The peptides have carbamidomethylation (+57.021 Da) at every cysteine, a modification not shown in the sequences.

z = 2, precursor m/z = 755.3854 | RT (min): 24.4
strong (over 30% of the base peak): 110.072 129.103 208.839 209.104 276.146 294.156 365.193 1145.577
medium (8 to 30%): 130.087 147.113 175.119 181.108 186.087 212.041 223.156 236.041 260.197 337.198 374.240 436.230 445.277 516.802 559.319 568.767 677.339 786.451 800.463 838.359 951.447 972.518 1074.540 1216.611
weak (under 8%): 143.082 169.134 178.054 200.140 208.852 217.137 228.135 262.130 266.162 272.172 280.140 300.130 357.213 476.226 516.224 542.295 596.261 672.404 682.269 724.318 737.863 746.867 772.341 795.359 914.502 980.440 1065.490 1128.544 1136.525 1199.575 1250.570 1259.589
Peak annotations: 147.113 = y(1) +K | 260.197 = y(2) +L | 374.240 = y(3) +N | 445.277 = y(4) +A | 559.319 = y(5) +N | 672.404 = y(6) +L | 786.451 = y(7) +N | 914.502 = y(8) +Q | 1074.540 = y(9) +C | 1145.577 = y(10) +A | 1216.611 = y(11) +A | 677.339 = y(12)²⁺ +H | 294.156 = b(3) +GVH | 365.193 = b(4) +A | 436.230 = b(5) +A | 596.261 = b(6) +C | 724.318 = b(7) +Q | 838.359 = b(8) +N | 951.447 = b(9) +L | 476.226 = b(9)²⁺ | 1065.490 = b(10) +N | 1136.525 = b(11) +A | 568.767 = b(11)²⁺ | 1250.570 = b(12) +N | 130.087 = y(1)-NH3 | 357.213 = y(3)-NH3 | 542.295 = y(5)-NH3 | 1128.544 = y(10)-NH3 | 1199.575 = y(11)-NH3 | 276.146 = b(3)-H2O | 129.103 = a(2) | 266.162 = a(3) | 337.198 = a(4) | 746.867 = prec-NH3²⁺ | 143.082 = int. AA | 181.108 = int. HA-CO | 186.087 = int. NA | 200.140 = int. NL-CO | 209.104 = int. HA | 228.135 = int. NL | 280.140 = int. HAA | 300.130 = int. NAN | 516.224 = int. CQNL | 110.072 = immonium H
Suggested sequence: GVHAACQNLNANLK
Probability: 0.99
Calculated monoisotopic mass: 1508.7518 Da
Bonds covered: 12 of 13
Neutral mass: 1508.756 Da

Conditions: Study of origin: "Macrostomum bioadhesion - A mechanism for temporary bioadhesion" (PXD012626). The sample is from Macrostomum lignano. Sample conditions: strain: DV1; material: tail tissue; extract: deglycosylated. Proteins were subjected to digestion with trypsin. Measured on Q Exactive (HCD).